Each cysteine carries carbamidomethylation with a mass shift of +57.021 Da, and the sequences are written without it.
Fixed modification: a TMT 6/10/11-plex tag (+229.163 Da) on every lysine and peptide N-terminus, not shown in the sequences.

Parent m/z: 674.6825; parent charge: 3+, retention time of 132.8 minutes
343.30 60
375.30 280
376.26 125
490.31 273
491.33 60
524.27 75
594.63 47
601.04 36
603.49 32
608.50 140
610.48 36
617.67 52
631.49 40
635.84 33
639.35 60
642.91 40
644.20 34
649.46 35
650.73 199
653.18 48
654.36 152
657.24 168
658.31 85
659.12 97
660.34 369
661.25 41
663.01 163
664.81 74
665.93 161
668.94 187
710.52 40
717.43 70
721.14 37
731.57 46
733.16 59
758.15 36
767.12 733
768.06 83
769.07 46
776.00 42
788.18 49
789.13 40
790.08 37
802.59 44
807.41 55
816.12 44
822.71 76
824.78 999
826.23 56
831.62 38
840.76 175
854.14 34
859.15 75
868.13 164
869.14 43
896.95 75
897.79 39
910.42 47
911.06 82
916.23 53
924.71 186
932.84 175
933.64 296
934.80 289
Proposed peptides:
1. LFIGGLSFETTDDSLR with a sodium ion in place of a proton (+21.982 Da); the site is not settled (prob. 40%)
Annotated peaks: y3 (375.30); y7 (807.41); y13++ (710.52); y15++ (840.76); b1 (343.30); b3 (603.49); b4 (660.34); b5 (717.43); b9++ (608.50); b10++ (659.12); b13++ (824.78); b14++ (868.13); b15++ (924.71); y4 or b2 (490.31); y14++ or b12++ (767.12); precursor-H2O+++ (668.94); b4 13C (661.25)

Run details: Sample organism: Homo sapiens. Experimental condition: fraction: 2. Protease: trypsin. Spectra were acquired by CID fragmentation; the instrument was Orbitrap Fusion Lumos. MS2 resolution: low (0.5 m/z tolerance).